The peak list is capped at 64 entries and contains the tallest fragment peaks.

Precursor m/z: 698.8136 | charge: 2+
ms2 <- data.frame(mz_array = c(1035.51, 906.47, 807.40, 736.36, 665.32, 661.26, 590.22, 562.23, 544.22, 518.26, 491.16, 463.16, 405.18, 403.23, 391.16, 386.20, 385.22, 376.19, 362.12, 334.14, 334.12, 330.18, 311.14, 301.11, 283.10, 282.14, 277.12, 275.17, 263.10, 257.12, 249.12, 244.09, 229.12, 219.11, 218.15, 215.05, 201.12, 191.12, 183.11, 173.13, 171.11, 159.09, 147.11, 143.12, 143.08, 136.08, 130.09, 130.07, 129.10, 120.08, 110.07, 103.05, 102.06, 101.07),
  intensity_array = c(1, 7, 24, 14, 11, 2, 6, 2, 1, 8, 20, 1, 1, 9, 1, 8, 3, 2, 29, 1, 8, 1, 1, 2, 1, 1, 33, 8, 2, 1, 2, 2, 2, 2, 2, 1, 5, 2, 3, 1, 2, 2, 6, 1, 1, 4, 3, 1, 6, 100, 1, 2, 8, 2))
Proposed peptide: C[+39.9949]AFEVAAFDQGAK (prob. 0.75)
Precursor neutral mass: 1395.613 Da
Fragment assignments: F immonium 120.08; internal FE 277.12; b3 362.12; y8 807.40; b4 491.16; y7 736.36; y6 665.32; y4 403.23; y5 518.26; a3 334.12; E immonium 102.06; y3 275.17; y4-NH3 386.20; y9 906.47; y1 147.11; b5 590.22; y1-H2O 129.10; y2-NH3 201.12; y4-H2O 385.22; y1-NH3 130.09; internal DQG 301.11; y2 218.15; internal FE-CO 249.12; Q immonium 101.07; internal FEV 376.19; internal EV 229.12; b6 661.26; internal AF-CO 191.12; internal VA 171.11; internal DQ 244.09; internal AF 219.11; internal FD 263.10; a5 562.23; internal AAFD 405.18; internal VA-CO 143.12; internal FDQ 391.16; internal QGA 257.12; a4 463.16; b2 215.05; internal AFD 334.14; y10 1035.51; internal AA 143.08

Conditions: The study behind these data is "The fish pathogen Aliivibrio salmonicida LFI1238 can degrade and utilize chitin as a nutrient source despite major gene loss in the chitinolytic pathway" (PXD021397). Sampled organism(s): Aliivibrio salmonicida LFI1238. Sample conditions: strain: LFI1238; medium: minimal medium with 1% beta-chitin as sole carbon source; time: mid-exponential phase. The proteins were cleaved with trypsin. Fragment spectra were generated by HCD and measured on Q Exactive.